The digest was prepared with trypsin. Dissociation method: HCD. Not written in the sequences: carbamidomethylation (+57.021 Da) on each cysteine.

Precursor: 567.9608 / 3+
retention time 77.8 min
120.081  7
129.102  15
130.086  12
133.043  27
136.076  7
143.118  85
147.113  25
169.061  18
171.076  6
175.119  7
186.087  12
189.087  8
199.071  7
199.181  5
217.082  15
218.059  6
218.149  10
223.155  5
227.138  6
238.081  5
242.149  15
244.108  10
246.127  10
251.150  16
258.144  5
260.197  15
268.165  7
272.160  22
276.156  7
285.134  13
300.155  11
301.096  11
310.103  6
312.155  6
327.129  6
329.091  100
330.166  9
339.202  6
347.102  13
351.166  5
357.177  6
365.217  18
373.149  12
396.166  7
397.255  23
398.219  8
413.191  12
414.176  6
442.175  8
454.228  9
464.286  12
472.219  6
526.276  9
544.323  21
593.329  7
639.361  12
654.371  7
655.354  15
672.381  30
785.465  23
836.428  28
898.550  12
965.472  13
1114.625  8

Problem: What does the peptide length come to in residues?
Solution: 14 residues in total.

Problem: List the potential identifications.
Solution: {"EGCLQSELIQFHLK": 0.99}

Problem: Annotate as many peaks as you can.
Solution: 120.081 immonium F | 129.102 y1-H2O | 130.086 y1-NH3 | 133.043 immonium C(cam) | 147.113 y1 | 169.061 b2-H2O | 260.197 y2 | 312.155 int. SEL-H2O | 329.091 b3-H2O | 330.166 int. SEL | 347.102 b3 | 397.255 y3 | 398.219 int. FHL | 413.191 int. QFH | 442.175 b4-H2O | 526.276 int. IQFH | 544.323 y4 | 655.354 y5-NH3 | 672.381 y5 | 785.465 y6 | 898.550 y7 | 1114.625 y9

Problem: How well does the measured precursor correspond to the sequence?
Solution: We calculate m/z 567.9591, so the error is +2.9 ppm.

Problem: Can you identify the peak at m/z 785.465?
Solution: m/z 785.465 is identified as y6, representing the last 6 residues (IQFHLK), charge 1+.

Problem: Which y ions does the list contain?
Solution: y1, y2, y3, y4, y5, y6, y7 and y9.

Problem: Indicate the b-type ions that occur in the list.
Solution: b3.